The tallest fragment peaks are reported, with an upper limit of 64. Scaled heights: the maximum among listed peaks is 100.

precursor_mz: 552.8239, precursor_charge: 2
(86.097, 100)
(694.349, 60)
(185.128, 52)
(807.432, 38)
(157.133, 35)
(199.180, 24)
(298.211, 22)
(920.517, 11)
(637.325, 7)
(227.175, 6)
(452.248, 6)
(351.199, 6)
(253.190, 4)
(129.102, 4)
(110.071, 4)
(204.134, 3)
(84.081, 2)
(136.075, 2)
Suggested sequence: ALIIGGQTFGK
Probability correct: 99%
Formula: C51H85N13O14 | Monoisotopic mass: 1103.6339 Da | Intensity explained: 97% | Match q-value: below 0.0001 | Protein: Tail-specific protease prc (prc, Q88M55) | Neutral mass: 1103.633 Da
Assignments: K-17 immonium at 84.081, L/I immonium at 86.097, y(1)-18 at 129.102, a(2) at 157.133, b(2) at 185.128, internal LI-28 at 199.180, y(2) at 204.134, internal LI at 227.175, b(3) at 298.211, y(3) at 351.199, y(4) at 452.248, y(6) at 637.325, y(7) at 694.349, y(8) at 807.432, y(9) at 920.517

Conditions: The sample was obtained from Pseudomonas putida KT2440. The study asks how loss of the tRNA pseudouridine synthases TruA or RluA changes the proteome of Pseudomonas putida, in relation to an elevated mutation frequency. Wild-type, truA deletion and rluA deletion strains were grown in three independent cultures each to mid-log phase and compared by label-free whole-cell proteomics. Conditions of this sample: strain: PaW85 (KT2440 isogenic); material: whole cells; genotype: truA deletion; medium: M9 glucose + casamino acids; time: mid-log phase. The enzyme used for digestion was trypsin. Data acquired on LTQ Orbitrap XL.